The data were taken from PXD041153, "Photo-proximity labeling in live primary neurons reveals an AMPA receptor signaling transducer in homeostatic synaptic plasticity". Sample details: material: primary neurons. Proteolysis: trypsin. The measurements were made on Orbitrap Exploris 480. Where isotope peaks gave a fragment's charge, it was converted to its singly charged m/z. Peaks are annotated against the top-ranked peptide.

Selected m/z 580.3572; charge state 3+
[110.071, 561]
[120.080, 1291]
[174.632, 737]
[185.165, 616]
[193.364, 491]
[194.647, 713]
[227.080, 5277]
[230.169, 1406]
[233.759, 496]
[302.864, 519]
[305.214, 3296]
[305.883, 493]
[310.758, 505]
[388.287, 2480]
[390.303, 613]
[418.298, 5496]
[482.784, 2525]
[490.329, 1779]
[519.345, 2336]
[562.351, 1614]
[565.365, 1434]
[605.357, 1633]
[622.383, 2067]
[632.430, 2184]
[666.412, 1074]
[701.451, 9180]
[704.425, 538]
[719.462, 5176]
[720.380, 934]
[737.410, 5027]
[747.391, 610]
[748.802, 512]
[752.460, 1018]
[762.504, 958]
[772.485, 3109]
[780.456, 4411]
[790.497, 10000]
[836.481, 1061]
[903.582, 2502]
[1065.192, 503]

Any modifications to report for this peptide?
Yes, the peptide bears a TMTpro tag on the N-terminus and a TMTpro tag on K10.

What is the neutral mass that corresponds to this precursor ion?
1738.050 Da [(m/z − 1.00728) × 3].

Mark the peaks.
790.497 b5, 701.451 b4-H2O, 418.298 b1, 719.462 b4, 737.410 y4, 305.214 whole tag, 772.485 b5-H2O, 903.582 b6, 519.345 b2, 632.430 b3, 622.383 y3, 490.329 int(GK(+304.21)), 605.357 y3-NH3, 565.365 y2, 836.481 y5, 762.504 a5, 720.380 y4-NH3, 390.303 a1, 704.425 int(VDGK(+304.21))

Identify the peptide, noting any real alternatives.
  (+304.21)-LTLSALVDGK(+304.21)N [99%]

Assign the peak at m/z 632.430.
m/z 632.430 corresponds to b3, i.e. the first 3 residues (LTL), charge 1+.

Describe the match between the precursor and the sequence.
Using the theoretical m/z of 580.3568, one obtains an error of +0.7 ppm.

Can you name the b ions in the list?
b1, b2, b3, b4, b5 and b6.

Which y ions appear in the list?
y2, y3, y4 and y5.